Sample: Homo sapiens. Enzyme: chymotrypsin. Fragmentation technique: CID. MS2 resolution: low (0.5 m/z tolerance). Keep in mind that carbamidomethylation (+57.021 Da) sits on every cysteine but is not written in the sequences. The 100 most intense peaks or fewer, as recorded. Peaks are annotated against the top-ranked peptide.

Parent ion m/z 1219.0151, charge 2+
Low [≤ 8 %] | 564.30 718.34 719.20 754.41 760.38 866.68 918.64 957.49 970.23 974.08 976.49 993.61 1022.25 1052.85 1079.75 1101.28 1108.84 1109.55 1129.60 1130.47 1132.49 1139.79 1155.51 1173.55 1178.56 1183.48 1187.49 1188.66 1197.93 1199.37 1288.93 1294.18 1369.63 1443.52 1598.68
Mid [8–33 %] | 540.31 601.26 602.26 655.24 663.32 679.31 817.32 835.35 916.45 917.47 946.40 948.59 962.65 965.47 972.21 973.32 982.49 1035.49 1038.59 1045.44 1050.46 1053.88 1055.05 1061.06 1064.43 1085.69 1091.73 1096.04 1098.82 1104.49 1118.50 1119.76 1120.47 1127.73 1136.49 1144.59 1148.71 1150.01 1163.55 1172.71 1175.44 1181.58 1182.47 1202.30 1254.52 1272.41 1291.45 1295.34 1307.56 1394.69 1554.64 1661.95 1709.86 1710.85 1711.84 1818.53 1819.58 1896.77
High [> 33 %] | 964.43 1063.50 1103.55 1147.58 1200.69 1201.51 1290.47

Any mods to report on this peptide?
Nope.

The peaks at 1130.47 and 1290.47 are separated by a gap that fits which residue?
The separation is 160.00, consistent with cysteine (C) with carbamidomethylation at residue mass 160.03.

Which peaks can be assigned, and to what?
1050.46,y10
1147.58,y11 +P
1307.56,y12 +C
1394.69,y13 +S
1554.64,y14 +C
1038.59,y19(2+)
1096.04,y20(2+) +D
754.41,b7
1130.47,b10 +ECS
1290.47,b11 +C
1598.68,b15
1896.77,b18 +GKI
1129.60,y11-H2O
1272.41,b11-H2O
1369.63,b12-H2O
1063.50,b20-H2O(2+)
1136.49,b21(2+) or y21-H2O(2+)
1148.71,y11 iso1
1291.45,b11 iso1

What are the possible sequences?
FVDFGSTECSCPPGGGKISCQF (prob. 0.99)